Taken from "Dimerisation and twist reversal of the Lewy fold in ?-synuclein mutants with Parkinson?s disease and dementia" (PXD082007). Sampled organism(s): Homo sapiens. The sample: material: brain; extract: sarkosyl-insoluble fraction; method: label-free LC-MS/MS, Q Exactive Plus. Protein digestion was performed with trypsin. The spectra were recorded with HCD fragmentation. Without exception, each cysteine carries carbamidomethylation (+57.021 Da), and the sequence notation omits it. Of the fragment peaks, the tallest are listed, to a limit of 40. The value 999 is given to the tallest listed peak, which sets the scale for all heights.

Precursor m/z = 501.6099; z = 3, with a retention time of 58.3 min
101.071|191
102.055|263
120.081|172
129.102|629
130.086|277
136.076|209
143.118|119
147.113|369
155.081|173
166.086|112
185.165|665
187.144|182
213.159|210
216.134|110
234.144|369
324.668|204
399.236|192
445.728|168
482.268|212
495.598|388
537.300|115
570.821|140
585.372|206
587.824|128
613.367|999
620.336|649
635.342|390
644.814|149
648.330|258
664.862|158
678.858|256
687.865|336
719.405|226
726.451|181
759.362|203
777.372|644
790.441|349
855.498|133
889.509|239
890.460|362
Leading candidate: RLETLLEERESK [0.99]
Modifications: none
Formula: C63H111N19O23
Error: -1.4 ppm
Bonds covered: 7 of 11
Source protein: Glutamate receptor ionotropic, NMDA 1 (GRIN1, Q05586)
Protein positions: 179-190
Peak identities:
613.37,b5
777.37,y6
129.10,y1-H2O
635.34,b10 2+
147.11,y1
234.14,y2
890.46,y7
130.09,y1-NH3
102.06,immonium E
648.33,y5
678.86,b11 2+
482.27,b4-H2O
585.37,a5
324.67,y5 2+
759.36,y6-H2O
399.24,b3
726.45,b6
445.73,y7 2+
570.82,b9 2+
855.50,b7
216.13,y2-H2O
Another precursor seems to contribute: VLQATVVAVGSGSKGK (3+), giving b2 213.16, y7 620.34, y8 719.41, y9 790.44, y10 889.51